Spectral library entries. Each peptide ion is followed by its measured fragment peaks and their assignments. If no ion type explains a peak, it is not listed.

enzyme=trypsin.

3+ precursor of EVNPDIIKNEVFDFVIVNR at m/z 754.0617
120.082  197 = immonium F,
201.123  376 = a2,
211.105  156 = b2-H2O,
212.102  136 = internal-NP,
213.086  284 = internal-PD,
229.117  201 = b2,
263.103  156 = internal-FD,
289.159  125 = y2,
325.148  180 = b3-H2O,
327.132  95 = internal-NPD,
343.160  182 = b3,
362.173  120 = internal-VFD,
388.228  354 = y3,
501.315  644 = y4,
537.228  160 = b5-H2O,
600.372  637 = y5,
650.305  118 = b6-H2O,
747.444  871 = y6,
862.489  439 = y7,
1009.545  1000 = y8,
1108.621  132 = y9,
1134.576  102 = b10-H2O,
1351.699  217 = y11,
1918.048  318 = y16
ID confidence: 0.99

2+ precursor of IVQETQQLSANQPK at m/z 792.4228
147.114  87 = y1,
185.164  1000 = a2,
213.160  173 = b2,
228.135  188 = internal-VQ,
230.113  162 = internal-TQ,
240.098  143 = internal-QE-H2O,
244.165  878 = y2,
258.109  307 = internal-QE,
341.216  543 = b3,
486.266  192 = y4,
644.336  938 = y6,
757.421  748 = y7,
868.445  185 = y8-NH3,
885.485  224 = y8,
1114.586  297 = y10,
1115.586  327 = y10 M+1,
1243.630  538 = y11
ID confidence: 0.99